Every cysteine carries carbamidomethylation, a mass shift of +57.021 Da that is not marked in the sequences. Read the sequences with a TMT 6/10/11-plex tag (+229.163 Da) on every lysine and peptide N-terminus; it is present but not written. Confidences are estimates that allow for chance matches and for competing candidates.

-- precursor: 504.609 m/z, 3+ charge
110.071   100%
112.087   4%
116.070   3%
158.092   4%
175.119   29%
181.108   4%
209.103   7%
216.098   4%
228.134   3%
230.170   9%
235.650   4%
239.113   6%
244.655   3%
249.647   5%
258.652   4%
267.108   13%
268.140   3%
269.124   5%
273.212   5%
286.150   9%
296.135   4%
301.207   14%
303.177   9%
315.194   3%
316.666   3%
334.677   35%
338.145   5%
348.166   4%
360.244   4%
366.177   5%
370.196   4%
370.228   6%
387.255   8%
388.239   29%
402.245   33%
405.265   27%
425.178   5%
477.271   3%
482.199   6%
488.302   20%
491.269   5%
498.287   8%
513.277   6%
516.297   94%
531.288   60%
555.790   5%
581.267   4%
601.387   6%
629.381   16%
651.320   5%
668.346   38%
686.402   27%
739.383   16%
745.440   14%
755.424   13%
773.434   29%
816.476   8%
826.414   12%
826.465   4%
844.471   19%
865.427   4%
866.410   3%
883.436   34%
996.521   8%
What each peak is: 175.119: y1, 303.177: y2, 402.245: y3, 531.288: y4, 668.346: y5, 334.677: y5++, 739.383: y6, 370.196: y6++, 826.414: y7, 883.436: y8, 996.521: y9, 301.207: b1, 388.239: b2, 516.297: b3, 629.381: b4, 686.402: b5, 773.434: b6, 844.471: b7, 491.269: b8++, 555.790: b9++, 158.092: y1-NH3, 286.150: y2-NH3, 513.277: y4-H2O, 651.320: y5-NH3, 865.427: y8-H2O, 866.410: y8-NH3, 370.228: b2-H2O, 498.287: b3-H2O, 755.424: b6-H2O, 826.465: b7-H2O, 273.212: a1, 360.244: a2, 488.302: a3, 601.387: a4, 745.440: a6, 816.476: a7, 181.108: AH-CO internal, 209.103: AH internal, 216.098: SQ internal, 228.134: VQ internal, 239.113: HE-CO internal, 267.108: HE internal, 296.135: SAH internal, 338.145: AHE internal, 348.166: HEV-H2O internal, 366.177: HEV internal, 425.178: SAHE internal, 110.071: imm H, 112.087: imm R-NH3, 230.170: cleaved tag
First choice: ASQLGSAHEVQR
P(correct): 99%
Modified residues: only the fixed ones; Elemental formula: C60[13C]4H107N20[15N]O21; Calculated monoisotopic mass: 1510.8055 Da; Explained intensity: 91%; Cleavages seen: 11 of 11; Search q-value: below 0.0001; Protein: Spectrin alpha chain (alpha-Spec, P13395); Residues: 1174-1185; Species: Drosophila melanogaster; Precursor neutral mass: 1510.805 Da

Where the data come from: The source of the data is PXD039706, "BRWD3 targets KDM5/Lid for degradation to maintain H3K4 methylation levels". The sample originates from Drosophila melanogaster. The sample: material: embryos; time: 18-24 h after egg laying; extract: anti-HA immunoprecipitation; mixed conditions: BRWD3-HA IP and Oregon-R control IP, 3 replicates each. Digestion of the proteins employed trypsin. The peptide ions were fragmented by HCD; the mass spectrometer was Orbitrap Fusion.